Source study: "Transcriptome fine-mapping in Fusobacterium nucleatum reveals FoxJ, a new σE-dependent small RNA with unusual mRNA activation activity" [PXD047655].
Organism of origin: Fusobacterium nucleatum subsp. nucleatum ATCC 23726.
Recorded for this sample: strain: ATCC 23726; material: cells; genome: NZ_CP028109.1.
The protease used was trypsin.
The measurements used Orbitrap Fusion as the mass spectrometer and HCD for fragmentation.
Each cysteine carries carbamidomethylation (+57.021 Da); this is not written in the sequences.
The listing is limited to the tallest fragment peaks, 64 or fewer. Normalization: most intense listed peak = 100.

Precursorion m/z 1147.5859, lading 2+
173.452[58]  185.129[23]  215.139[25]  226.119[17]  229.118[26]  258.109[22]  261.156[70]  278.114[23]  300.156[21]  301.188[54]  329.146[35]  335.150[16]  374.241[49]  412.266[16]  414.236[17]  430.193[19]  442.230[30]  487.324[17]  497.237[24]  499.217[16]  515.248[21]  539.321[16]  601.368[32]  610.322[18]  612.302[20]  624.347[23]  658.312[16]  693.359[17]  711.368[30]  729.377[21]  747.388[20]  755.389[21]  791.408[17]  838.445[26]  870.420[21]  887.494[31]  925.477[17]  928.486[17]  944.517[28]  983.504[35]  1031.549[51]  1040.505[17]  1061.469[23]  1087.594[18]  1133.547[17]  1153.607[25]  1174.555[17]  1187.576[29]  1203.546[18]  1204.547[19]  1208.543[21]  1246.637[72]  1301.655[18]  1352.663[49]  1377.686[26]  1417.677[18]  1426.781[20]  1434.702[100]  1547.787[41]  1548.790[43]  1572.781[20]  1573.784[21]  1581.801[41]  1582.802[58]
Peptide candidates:
1. ITSTGTSVLGMSQSGGTQNIINK: almost certain
PTMs: none | Chemical formula: C94H164N28O36S | Calculated monoisotopic mass: 2293.1584 Da | Matched intensity: 37% | Bond coverage: 12 of 22 | Measured neutral mass: 2293.157 Da | Order not shown by the fragments: I1-T2, S3-V8, S12-Q13, G16-Q18, N22-K23
Fragment ions:
261.156,y2+
374.241,y3+
487.324,y4+
601.368,y5+
887.494,y8+
944.517,y9+
1031.549,y10+
1246.637,y12+
1377.686,y13+
1434.702,y14+
1547.787,y15+
215.139,b2+
747.388,b8+
1417.677,y14-NH3+
442.230,b5-H2O+
729.377,b8-H2O+
1548.790,y15+ iso1